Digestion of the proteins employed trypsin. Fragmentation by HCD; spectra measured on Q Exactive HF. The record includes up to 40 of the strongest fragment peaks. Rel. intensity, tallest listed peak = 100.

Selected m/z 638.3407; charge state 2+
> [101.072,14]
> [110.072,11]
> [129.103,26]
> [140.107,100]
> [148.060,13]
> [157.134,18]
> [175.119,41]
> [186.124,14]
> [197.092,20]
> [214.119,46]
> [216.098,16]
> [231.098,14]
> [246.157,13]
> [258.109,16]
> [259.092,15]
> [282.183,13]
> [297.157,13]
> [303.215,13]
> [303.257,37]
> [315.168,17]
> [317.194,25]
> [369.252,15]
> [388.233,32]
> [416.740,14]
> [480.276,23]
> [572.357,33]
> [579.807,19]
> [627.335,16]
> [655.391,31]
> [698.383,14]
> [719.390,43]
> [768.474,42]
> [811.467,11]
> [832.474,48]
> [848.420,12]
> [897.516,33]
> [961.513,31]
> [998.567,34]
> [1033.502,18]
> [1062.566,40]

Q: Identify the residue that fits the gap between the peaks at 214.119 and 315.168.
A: Gap: 101.049 | Match: threonine (T) | Residue mass: 101.048

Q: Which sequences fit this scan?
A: VNTELM[+15.9949]K[+56.0262]AAAR
Posterior probability: 90%

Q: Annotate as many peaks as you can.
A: 832.474 (y7) | 214.119 (b2) | 719.390 (y6) | 768.474 (y7-CH4SO) | 175.119 (y1) | 1062.566 (y9) | 998.567 (y9-CH4SO) | 572.357 (y5) | 897.516 (y8-CH4SO) | 388.233 (y4) | 655.391 (y6-CH4SO) | 961.513 (y8) | 317.194 (y3) | 197.092 (b2-NH3) | 579.807 (y10-H2O++) | 315.168 (b3) | 216.098 (int NT) | 186.124 (a2) | 231.098 (int TE) | 416.740 (y7++) | 297.157 (b3-H2O) | 246.157 (y2)

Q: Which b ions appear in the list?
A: b2 and b3.